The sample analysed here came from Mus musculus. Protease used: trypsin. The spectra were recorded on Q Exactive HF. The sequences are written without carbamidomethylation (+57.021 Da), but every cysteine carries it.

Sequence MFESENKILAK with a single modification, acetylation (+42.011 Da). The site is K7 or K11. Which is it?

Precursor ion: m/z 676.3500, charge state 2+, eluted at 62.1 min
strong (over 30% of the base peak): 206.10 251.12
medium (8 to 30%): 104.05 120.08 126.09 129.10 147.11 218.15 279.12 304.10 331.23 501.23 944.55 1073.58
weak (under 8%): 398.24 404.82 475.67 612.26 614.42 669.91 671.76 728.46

Putting the modification on K7 matches y1 at 147.11, y2 at 218.15 and y3 at 331.23; putting it on K11 does not. The peptide is MFESENK(+42.01)ILAK, with the modification on K7.

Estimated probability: 99%
Matched peaks:
* 104.05 = imm(M)
* 120.08 = imm(F)
* 126.09 = imm(K(ac)-NH3)
* 129.10 = y1-H2O
* 147.11 = y1
* 218.15 = y2
* 251.12 = a2
* 279.12 = b2
* 331.23 = y3
* 398.24 = int(NK(+42.01)I)
* 501.23 = int(SENK(+42.01))
* 614.42 = y5
* 728.46 = y6
* 944.55 = y8
* 1073.58 = y9